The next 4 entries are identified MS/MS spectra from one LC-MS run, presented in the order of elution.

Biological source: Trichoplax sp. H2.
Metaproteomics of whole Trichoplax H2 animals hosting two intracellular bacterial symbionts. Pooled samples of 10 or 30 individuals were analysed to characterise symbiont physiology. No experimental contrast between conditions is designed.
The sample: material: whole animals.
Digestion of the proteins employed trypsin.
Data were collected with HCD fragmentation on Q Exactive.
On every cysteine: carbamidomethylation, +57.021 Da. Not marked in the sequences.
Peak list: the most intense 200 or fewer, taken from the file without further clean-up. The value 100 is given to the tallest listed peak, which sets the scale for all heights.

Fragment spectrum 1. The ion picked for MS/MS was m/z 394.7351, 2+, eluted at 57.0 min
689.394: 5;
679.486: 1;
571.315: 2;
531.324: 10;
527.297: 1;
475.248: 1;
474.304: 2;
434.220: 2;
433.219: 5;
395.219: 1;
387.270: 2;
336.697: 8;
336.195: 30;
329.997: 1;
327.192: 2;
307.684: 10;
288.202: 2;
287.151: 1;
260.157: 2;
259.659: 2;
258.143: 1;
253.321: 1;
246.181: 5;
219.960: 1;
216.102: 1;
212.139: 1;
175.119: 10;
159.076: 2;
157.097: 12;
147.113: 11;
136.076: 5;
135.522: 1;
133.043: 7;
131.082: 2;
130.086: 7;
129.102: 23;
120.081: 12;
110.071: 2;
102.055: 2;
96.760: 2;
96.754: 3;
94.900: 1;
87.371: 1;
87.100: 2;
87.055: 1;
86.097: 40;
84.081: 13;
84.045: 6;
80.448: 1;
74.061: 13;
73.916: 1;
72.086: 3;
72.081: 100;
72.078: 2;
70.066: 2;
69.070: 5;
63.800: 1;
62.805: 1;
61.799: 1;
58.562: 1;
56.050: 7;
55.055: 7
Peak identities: 72.081 imm V | 74.061 imm T | 86.097 imm L/I | 87.100 imm L/I 13C | 129.102 a2 | 131.082 GT-CO internal | 157.097 b2 | 159.076 GT internal | 175.119 y1 | 258.143 b3 | 288.202 y2 | 307.684 y6-H2O(2+) | 336.195 y7-H2O(2+) | 336.697 y7-H2O(2+) 13C | 387.270 y3 | 474.304 y4 | 531.324 y5 | 689.394 y7
Interpretation: VGTGSVIR
Assignment confidence: very strong
Modifications: none
Precursor error: +0.6 ppm
Share of listed intensity explained: 66%
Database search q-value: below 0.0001
Protein: peptidylprolyl isomerase (TRIADDRAFT_50462, B3S1U6)
Stretches of unproven order: none

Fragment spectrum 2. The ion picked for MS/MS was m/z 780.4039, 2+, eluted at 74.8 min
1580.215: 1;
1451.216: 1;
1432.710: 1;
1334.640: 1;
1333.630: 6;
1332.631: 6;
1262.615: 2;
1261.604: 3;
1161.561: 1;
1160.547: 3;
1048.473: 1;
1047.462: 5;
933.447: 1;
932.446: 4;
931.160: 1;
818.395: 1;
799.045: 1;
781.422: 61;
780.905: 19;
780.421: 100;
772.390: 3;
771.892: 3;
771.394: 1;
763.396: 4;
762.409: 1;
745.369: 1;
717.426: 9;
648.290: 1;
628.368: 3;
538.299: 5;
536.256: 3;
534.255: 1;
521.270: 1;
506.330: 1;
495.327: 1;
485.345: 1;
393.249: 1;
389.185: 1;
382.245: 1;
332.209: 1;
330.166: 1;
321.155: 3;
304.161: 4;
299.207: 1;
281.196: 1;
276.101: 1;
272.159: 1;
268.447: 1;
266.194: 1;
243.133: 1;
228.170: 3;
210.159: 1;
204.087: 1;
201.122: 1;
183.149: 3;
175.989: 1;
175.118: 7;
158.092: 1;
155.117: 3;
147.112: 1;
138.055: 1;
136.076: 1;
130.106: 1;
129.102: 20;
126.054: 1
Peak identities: 158.092 y1-NH3 | 175.118 y1 | 210.159 b2-H2O | 228.170 b2 | 272.159 VAT internal | 281.196 b3-H2O | 299.207 b3 | 304.161 y2 | 330.166 TLD internal | 382.245 b4-H2O | 495.327 b5-H2O | 534.255 y4 | 628.368 b6 | 648.290 y5 | 771.394 parent-H2O(2+) | 771.892 parent-NH3(2+) | 772.390 parent-NH3(2+) 13C | 818.395 y7 | 932.446 y8 | 933.447 y8 13C | 1047.462 y9 | 1048.473 y9 13C | 1160.547 y10 | 1261.604 y11 | 1262.615 y11 13C | 1332.631 y12 | 1333.630 y12 13C | 1334.640 y12 13C2
Interpretation: KVATLDNGLNTEER
Assignment confidence: very strong
Modifications: none
Precursor error: -1.2 ppm
Share of listed intensity explained: 21%
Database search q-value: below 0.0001
Protein: 14-3-3 protein epsilon (TRIADDRAFT_63383, B3S6H3)
Stretches of unproven order: K1-V2, G8-L9, T11-E12

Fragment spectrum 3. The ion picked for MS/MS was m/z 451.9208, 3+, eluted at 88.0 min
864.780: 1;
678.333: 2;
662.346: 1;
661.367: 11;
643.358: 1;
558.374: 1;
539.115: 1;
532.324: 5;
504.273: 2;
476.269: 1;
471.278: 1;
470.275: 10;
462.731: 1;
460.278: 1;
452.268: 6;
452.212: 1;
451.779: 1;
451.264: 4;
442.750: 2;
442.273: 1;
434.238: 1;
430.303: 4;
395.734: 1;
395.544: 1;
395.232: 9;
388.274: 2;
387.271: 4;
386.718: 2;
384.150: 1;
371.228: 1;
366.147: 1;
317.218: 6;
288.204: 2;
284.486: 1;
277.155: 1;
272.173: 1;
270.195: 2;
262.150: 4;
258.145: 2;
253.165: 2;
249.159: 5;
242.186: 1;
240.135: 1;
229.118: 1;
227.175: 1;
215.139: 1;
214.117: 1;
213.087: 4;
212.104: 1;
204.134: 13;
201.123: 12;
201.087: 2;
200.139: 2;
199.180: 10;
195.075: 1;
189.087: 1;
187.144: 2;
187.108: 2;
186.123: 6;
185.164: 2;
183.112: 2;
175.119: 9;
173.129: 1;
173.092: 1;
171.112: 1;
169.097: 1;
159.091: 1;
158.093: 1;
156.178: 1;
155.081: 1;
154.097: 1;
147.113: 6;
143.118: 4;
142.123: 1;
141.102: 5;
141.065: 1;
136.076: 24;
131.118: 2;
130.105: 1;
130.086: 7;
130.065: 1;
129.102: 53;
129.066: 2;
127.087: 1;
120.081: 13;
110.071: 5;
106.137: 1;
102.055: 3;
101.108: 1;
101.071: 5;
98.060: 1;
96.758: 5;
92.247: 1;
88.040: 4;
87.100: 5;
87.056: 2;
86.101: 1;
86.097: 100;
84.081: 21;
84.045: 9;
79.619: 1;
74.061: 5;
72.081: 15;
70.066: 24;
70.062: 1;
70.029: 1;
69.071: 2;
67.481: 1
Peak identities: 70.066 imm P | 74.061 y1(2+) | 84.045 imm E-H2O | 84.081 imm K-NH3 | 86.097 imm L/I | 87.056 imm N | 87.100 imm L/I 13C | 88.040 imm D | 101.071 imm Q | 101.108 imm K | 102.055 imm E | 127.087 b2-NH3(2+) | 129.102 y1-H2O | 130.086 y1-NH3 | 130.105 y1-H2O 13C | 147.113 y1 | 186.123 y2-H2O | 187.108 y2-NH3 | 204.134 y2 | 253.165 b2-NH3 | 270.195 b2 | 317.218 y3 | 430.303 y4 | 434.238 y8-NH3(2+) | 442.750 y8(2+) | 462.731 b8(2+) | 470.275 b4 | 471.278 b4 13C
Interpretation: LRAEPDNQLLGK
Assignment confidence: very strong
Modifications: none
Precursor error: -0.5 ppm
Share of listed intensity explained: 56%
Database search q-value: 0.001
Protein: isoleucine--tRNA ligase (TRIADDRAFT_25814, B3RWY6)
Stretches of unproven order: L1-R2, A3-E4, P5-Q8

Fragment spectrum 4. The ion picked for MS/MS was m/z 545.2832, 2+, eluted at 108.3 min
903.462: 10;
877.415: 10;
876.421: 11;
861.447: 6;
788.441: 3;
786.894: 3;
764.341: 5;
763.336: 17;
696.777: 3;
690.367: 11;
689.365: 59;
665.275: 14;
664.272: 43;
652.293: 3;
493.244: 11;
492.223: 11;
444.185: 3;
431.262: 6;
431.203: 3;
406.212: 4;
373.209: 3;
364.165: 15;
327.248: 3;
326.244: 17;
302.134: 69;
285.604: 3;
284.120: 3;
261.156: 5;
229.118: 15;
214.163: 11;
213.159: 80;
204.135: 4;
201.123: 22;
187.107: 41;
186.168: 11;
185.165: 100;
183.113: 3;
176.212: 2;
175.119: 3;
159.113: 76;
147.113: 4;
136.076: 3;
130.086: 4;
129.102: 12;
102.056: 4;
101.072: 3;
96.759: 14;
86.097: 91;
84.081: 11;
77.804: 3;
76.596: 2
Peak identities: 84.081 imm K-NH3 | 129.102 y1-H2O | 130.086 y1-NH3 | 147.113 y1 | 159.113 a2 | 187.107 b2 | 284.120 b3-H2O | 302.134 b3 | 406.212 y3 | 493.244 y4 | 689.365 y6 | 690.367 y6 13C | 788.441 y7 | 903.462 y8
Interpretation: SVDVPVSCVK
Assignment confidence: very strong
Modifications: only the fixed ones
Precursor error: -1.6 ppm
Share of listed intensity explained: 37%
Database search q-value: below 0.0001
Protein: Phosphoacetylglucosamine mutase (TRIADDRAFT_28324, B3S2Y2)
Stretches of unproven order: S1-V2, P5-V6, C8-V9